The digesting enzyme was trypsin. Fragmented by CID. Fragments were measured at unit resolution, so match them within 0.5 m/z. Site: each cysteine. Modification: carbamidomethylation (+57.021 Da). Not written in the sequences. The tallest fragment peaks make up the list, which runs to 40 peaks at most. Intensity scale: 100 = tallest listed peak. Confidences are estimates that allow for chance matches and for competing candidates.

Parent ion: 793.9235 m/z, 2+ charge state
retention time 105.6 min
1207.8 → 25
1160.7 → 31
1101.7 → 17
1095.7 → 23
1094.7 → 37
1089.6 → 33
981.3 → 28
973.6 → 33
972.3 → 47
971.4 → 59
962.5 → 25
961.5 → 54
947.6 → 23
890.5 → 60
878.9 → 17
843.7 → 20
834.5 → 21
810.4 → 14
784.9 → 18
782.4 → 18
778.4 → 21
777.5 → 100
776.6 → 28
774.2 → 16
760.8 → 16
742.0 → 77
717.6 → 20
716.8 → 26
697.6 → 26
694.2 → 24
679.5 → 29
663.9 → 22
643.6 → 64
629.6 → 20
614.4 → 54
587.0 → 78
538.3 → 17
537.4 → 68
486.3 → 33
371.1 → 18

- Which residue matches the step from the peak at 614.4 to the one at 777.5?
  The spacing of 163.1 matches tyrosine (Y), whose residue mass is 163.1.

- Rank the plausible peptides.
  SLLLAQALYQDGER(+10.01) - 99%

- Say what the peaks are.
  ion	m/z
y3	371.1
y4	486.3
y5	614.4
y6	777.5
y7	890.5
y8	961.5
y9	1089.6
y10	1160.7
y12^2+	694.2
b7	697.6
b9	973.6
b10	1101.7
b7-18	679.5
prec-18^2+	784.9
y6 isotope	778.4
y8 isotope	962.5

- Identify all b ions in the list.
  b7, b9 and b10.

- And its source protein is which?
  Pantothenate synthetase (panC, A6QK85), residues 206 to 219.

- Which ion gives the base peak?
  The m/z 777.5 peak is y6, meaning the last 6 residues (YQDGER), charge 1+.

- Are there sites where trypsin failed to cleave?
  It has none.